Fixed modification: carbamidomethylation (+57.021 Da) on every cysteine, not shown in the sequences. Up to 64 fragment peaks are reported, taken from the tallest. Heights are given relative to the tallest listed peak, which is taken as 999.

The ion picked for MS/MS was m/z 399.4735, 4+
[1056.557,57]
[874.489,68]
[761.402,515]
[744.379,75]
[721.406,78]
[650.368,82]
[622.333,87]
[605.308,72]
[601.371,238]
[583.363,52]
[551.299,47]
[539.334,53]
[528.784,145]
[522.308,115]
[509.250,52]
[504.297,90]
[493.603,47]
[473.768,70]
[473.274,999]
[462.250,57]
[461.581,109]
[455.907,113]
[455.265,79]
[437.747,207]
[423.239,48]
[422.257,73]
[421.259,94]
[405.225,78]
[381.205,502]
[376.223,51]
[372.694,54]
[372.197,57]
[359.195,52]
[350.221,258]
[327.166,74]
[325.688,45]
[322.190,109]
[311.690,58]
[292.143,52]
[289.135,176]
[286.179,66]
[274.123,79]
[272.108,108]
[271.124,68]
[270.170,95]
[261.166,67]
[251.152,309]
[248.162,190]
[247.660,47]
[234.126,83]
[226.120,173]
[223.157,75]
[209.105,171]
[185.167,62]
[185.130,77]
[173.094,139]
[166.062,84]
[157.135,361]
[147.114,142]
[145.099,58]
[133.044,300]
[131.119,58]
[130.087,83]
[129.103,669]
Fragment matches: 129.10 -> y1-H2O | 130.09 -> y1-NH3 | 133.04 -> imm C(cam) | 145.10 -> internal AT-CO | 147.11 -> y1 | 157.14 -> internal AI-CO | 173.09 -> internal AT | 185.13 -> internal AI | 185.17 -> a2 | 209.11 -> internal HA | 223.16 -> internal LH-CO | 226.12 -> internal PQ | 248.16 -> y2 | 251.15 -> internal LH | 274.12 -> internal IC | 289.14 -> internal CK | 322.19 -> internal LHA | 325.69 -> b6^2+ | 327.17 -> internal PQT | 350.22 -> b3 | 359.20 -> y3-NH3 | 372.20 -> y6-H2O^2+ | 372.69 -> y6-NH3^2+ | 376.22 -> y3 | 381.21 -> y6^2+ | 421.26 -> b4 | 423.24 -> internal LHAT | 437.75 -> y7^2+ | 455.27 -> y4-H2O | 461.58 -> y12^3+ | 473.27 -> y4 | 504.30 -> b5-H2O | 522.31 -> b5 | 528.78 -> y9-NH3^2+ | 583.36 -> y5-H2O | 601.37 -> y5 | 650.37 -> b6 | 721.41 -> b7 | 744.38 -> y6-NH3 | 761.40 -> y6 | 874.49 -> y7 | 1056.56 -> y9-NH3
Top candidate: VLHATQAICKPQTK (99%)
Chemical formula: C69H119N21O20S
Mass error: -0.8 ppm
Matched intensity: 83%
Cleavages seen: 12 of 13
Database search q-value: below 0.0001
Species: Trichoplusia ni
Neutral mass: 1593.865 Da

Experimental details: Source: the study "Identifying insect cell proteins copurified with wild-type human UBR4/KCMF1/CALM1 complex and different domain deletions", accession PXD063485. Sample from Trichoplusia ni. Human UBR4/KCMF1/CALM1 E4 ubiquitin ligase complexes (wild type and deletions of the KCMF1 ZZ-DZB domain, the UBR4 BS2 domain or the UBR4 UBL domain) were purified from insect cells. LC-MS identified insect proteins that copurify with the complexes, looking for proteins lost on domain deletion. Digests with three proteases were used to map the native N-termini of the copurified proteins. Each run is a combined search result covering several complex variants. Recorded for this sample: strain: High Five cells; material: purified recombinant human UBR4/KCMF1/CALM1 complex with copurified insect proteins; extract: HisTrap affinity and size-exclusion purification. Digestion of the proteins employed trypsin. Spectra from Orbitrap Exploris 480, fragmentation method HCD.